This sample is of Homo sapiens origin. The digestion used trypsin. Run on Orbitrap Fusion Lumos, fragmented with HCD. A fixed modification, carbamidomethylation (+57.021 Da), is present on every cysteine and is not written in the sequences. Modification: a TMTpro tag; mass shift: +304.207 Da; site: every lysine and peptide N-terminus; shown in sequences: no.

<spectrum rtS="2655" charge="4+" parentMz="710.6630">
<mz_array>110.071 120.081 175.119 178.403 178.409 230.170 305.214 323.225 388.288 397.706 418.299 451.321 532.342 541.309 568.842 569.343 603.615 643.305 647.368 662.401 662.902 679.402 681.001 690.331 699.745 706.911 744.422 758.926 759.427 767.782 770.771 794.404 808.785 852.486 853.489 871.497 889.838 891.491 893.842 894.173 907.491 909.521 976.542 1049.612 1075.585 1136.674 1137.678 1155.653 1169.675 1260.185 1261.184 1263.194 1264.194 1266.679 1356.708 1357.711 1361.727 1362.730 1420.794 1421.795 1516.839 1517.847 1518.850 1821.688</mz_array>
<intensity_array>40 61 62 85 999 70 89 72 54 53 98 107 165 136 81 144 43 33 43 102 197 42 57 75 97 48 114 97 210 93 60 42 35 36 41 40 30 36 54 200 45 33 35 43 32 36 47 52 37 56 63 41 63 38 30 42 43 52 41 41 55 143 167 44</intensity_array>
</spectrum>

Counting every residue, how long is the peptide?
A total of 17 residues.

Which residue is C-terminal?
Arginine, i.e. R.

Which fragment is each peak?
175.119 = y1 +R; 541.309 = y5; 1136.674 = y7 +YK; 568.842 = y7^2; 1516.839 = y11; 758.926 = y11^2; 418.299 = b1 +L; 532.342 = b2 +N; 744.422 = b4 +PD; 891.491 = b5 +F; 662.401 = b6^2 +K; 852.486 = b10^2; 120.081 = immonium F; 305.214 = tag ion; 1137.678 = y7 13C

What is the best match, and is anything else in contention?
1) LNPDFKPPADYKPPATR (99%)

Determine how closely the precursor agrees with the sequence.
The m/z should be 710.6626 in theory, so the error is +0.5 ppm.